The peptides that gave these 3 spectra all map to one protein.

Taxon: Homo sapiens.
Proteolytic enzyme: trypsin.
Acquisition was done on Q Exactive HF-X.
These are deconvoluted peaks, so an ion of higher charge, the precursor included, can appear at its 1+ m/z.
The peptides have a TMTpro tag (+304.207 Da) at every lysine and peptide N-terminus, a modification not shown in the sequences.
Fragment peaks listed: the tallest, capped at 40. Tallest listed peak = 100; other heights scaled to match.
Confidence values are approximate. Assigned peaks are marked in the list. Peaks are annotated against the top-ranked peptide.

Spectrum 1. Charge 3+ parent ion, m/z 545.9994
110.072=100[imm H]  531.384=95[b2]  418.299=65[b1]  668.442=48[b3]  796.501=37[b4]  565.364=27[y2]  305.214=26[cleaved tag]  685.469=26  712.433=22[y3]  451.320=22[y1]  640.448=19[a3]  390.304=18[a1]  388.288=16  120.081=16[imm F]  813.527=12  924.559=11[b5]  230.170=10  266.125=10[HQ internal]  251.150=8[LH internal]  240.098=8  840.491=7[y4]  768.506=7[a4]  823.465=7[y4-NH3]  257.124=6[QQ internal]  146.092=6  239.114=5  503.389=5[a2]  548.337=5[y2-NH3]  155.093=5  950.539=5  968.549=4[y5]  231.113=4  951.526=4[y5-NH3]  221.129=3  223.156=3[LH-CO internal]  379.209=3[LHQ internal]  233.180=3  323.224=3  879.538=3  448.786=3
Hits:
1) ILHQQFNK - 0.99

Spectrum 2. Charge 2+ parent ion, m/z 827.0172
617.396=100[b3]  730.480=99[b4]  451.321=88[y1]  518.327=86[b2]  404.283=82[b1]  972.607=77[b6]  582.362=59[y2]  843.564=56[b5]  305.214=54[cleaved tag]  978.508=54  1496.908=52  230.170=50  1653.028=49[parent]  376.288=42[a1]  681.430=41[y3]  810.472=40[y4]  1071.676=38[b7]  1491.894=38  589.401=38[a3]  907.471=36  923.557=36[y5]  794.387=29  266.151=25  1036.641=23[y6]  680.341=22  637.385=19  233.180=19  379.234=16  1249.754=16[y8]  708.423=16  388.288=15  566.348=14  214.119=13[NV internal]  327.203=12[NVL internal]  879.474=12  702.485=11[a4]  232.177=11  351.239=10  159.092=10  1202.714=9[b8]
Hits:
1) VNVLLEVMK - 0.99

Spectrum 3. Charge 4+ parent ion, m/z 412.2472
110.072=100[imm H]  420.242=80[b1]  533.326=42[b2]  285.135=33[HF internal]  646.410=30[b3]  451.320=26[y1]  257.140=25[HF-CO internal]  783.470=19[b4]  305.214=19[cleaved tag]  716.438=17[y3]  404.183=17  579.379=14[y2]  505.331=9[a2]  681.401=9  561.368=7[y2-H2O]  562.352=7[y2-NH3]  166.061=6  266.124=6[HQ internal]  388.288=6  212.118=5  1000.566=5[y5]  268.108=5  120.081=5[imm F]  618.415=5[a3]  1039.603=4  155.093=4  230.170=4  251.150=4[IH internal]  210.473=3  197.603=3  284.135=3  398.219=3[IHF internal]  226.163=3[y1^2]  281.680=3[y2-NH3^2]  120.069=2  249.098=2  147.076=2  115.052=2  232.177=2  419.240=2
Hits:
1) DLIHFHQK - 0.99

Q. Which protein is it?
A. Coiled-coil domain-containing protein 141 (CCDC141, Q6ZP82).